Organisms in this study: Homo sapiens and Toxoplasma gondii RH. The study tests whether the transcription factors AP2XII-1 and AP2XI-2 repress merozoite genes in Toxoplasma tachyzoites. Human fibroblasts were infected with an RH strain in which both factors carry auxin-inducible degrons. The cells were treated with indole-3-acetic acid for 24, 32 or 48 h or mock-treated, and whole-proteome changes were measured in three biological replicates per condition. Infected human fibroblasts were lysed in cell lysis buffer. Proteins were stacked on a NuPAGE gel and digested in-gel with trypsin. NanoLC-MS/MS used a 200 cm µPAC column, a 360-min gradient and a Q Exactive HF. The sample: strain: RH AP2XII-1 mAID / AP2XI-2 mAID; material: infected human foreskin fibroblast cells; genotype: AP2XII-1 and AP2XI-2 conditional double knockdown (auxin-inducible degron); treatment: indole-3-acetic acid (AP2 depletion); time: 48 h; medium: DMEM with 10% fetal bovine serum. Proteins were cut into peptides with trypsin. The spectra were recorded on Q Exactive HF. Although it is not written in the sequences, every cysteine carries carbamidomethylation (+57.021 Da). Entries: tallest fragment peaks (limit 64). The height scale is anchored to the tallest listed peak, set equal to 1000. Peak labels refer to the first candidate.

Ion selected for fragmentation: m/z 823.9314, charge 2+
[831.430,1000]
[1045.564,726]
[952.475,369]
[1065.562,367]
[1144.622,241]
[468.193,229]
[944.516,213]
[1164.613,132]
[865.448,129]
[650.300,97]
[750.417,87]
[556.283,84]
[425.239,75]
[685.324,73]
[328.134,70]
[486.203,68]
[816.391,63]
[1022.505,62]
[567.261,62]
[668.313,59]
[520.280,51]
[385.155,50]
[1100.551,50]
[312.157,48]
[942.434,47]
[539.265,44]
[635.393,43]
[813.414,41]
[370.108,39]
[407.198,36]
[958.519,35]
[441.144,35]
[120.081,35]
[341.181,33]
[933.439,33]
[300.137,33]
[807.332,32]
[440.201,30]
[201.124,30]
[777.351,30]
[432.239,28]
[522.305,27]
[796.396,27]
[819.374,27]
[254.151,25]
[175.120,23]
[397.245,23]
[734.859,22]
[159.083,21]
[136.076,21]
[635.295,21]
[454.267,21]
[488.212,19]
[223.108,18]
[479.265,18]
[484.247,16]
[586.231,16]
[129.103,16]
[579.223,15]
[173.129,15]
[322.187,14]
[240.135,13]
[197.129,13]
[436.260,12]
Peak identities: 831.430 y7, 1045.564 y9, 1144.622 y10, 944.516 y8, 556.283 internal PVDLM, 425.239 internal LPVD, 685.324 b7-H2O, 520.280 y4, 312.157 internal PVD, 813.414 y7-H2O, 407.198 y3, 201.124 internal TV, 129.103 y1-H2O, 173.129 internal TV-CO, 197.129 internal PV
Call: CAIGTVTLPVDLMEK
Match confidence: high
Chemical formula: C71H123N17O23S2 | Backbone bonds with an ion: 6 of 14 | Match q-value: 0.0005 | Order taken from the database: C1-T5, P9-D11, M13-K15